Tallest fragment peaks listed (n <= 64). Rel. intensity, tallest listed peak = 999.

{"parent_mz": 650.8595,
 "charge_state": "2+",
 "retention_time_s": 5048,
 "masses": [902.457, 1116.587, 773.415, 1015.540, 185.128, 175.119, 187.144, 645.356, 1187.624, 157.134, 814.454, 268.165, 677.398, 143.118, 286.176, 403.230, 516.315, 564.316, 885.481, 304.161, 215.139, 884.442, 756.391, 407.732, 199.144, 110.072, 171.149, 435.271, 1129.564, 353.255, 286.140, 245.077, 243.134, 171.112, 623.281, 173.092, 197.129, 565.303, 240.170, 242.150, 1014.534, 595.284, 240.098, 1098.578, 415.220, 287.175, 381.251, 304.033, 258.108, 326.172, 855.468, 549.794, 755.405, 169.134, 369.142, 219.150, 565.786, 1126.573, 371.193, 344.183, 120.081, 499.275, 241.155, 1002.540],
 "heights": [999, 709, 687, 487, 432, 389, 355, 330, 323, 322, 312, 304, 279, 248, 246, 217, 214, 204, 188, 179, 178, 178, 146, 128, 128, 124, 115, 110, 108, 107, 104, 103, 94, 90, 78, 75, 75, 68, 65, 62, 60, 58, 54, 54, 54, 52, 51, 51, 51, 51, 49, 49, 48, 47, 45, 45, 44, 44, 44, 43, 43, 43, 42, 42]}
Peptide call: IATLEQELVER
Confidence: confident
Monoisotopic mass: 1299.7034 Da
Backbone bonds with an ion: 10 of 10
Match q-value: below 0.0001
Order not fixed by the main ion series: none
Peaks accounted for: {"a2": 157.134, "AT internal": 173.092, "y1": 175.119, "b2": 185.128, "TL-28 internal": 187.144, "TL-18 internal": 197.129, "TL internal": 215.139, "EQ-18 internal": 240.098, "LE internal": 243.134, "EQ internal": 258.108, "b3-18": 268.165, "b3": 286.176, "y2": 304.161, "TLE-18 internal": 326.172, "TLE internal": 344.183, "LEQ internal": 371.193, "b4-18": 381.251, "y3": 403.230, "ATLE internal": 415.220, "y4": 516.315, "y9-18^2+": 549.794, "y5": 645.356, "y6-18": 755.405, "y6-17": 756.391, "y6": 773.415, "y7-18": 884.442, "y7": 902.457, "y8": 1015.540, "y9-18": 1098.578, "y9": 1116.587, "y10": 1187.624}

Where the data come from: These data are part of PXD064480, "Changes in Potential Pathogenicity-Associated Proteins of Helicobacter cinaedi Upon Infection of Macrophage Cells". Species sampled: Helicobacter cinaedi CCUG 18818 = ATCC BAA-847. Sample details: strain: ATCC BAA-847. Enzyme: trypsin. Tandem mass spectra were obtained on Q Exactive HF.